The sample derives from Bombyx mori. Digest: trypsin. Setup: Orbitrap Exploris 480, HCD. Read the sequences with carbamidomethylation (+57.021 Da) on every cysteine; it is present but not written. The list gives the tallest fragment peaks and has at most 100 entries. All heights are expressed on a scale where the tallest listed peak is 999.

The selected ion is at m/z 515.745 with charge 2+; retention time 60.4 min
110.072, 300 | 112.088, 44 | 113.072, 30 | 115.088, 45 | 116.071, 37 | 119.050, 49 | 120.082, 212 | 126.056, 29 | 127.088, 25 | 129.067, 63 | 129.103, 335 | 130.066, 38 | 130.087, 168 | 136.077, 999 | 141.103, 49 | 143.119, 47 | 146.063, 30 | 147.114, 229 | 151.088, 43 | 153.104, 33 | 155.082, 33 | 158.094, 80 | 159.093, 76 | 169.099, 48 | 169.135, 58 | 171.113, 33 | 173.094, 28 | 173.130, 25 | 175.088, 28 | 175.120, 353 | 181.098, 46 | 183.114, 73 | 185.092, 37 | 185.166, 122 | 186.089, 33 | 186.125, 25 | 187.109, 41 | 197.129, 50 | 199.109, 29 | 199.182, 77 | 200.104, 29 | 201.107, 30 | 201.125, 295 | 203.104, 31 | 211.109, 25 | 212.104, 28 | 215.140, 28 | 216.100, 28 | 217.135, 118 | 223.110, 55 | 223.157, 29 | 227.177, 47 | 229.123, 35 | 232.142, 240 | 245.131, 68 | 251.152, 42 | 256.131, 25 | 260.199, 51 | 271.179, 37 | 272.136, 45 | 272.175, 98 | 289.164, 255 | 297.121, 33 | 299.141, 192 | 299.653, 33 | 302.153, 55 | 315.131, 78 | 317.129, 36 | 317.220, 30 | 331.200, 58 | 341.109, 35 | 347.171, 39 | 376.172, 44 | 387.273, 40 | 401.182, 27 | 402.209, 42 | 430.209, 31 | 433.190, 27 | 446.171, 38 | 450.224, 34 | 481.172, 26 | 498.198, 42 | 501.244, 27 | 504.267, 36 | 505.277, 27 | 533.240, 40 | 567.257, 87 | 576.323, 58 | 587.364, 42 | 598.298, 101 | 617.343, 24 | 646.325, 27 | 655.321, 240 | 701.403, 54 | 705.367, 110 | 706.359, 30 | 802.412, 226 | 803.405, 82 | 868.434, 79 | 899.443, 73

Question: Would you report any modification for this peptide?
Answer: Nope.

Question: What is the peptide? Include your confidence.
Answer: {"MPFGPGPDGR": "99%"}

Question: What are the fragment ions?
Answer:
imm. R-17: 112.088
imm. F: 120.082
y1-17: 158.094
y1: 175.120
a2: 201.107
y2: 232.142
y6^2: 299.653
y3: 347.171
b3: 376.172
b4: 433.190
y9^2: 450.224
y5: 501.244
y6: 598.298
y7: 655.321
y9: 899.443

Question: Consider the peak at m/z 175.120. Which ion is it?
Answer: What appears at m/z 175.120 is y1, namely the last residue (R), charge 1+.

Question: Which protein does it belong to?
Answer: EN protein binding/engrailed nuclear homeoprotein-regulated protein (692810, Q2F6A2), residues 301 to 310.

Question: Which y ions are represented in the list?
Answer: y1, y2, y3, y5, y6, y7 and y9.